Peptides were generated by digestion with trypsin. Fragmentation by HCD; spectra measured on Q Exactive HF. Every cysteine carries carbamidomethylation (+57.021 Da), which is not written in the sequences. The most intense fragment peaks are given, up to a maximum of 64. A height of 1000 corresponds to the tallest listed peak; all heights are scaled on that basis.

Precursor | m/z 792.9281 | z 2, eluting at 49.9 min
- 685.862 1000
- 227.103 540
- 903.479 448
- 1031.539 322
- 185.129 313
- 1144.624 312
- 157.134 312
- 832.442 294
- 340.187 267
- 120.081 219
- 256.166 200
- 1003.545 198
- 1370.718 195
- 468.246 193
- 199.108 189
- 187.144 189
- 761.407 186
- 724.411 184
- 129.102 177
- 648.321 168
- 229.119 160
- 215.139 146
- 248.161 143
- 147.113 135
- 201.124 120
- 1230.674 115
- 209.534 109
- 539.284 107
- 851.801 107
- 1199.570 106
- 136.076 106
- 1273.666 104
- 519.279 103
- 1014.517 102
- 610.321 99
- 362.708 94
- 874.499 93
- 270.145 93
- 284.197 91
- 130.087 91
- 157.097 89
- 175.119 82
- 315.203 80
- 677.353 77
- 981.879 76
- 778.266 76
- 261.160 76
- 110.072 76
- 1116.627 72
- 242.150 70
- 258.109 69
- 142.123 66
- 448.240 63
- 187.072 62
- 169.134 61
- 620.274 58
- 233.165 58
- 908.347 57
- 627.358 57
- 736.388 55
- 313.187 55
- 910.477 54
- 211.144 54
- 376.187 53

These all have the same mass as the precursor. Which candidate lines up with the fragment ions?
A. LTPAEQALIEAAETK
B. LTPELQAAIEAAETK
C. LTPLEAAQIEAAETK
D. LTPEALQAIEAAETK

Option B: LTPELQAAIEAAETK. The counts of b and y ions that match are 12 for A, 15 for B, 12 for C and 13 for D.

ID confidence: secure
Labelled peaks:
129.10	y(1)-H2O+
130.09	y(1)-NH3+
147.11	y(1)+
157.13	internal AI-CO
185.13	internal AI
187.14	a(2)+
199.11	internal TP
215.14	b(2)+
227.10	internal PE
242.15	internal LQ
248.16	y(2)+
284.20	a(3)+
313.19	internal LQA
340.19	internal PEL
448.24	y(4)+
468.25	internal PELQ
519.28	y(5)+
539.28	internal PELQA
610.32	internal PELQAA
648.32	y(6)+
677.35	y(13)-NH3++
685.86	y(13)++
736.39	y(14)++
761.41	y(7)+
832.44	y(8)+
903.48	y(9)+
1014.52	y(10)-NH3+
1031.54	y(10)+
1144.62	y(11)+
1273.67	y(12)+
1370.72	y(13)+
Another precursor seems to contribute: GVVVNIEATVQSIQK [z=2] - b(2)+ 157.10, b(3)+ 256.17, y(8)+ 874.50, y(9)+ 1003.55, y(10)+ 1116.63, y(11)+ 1230.67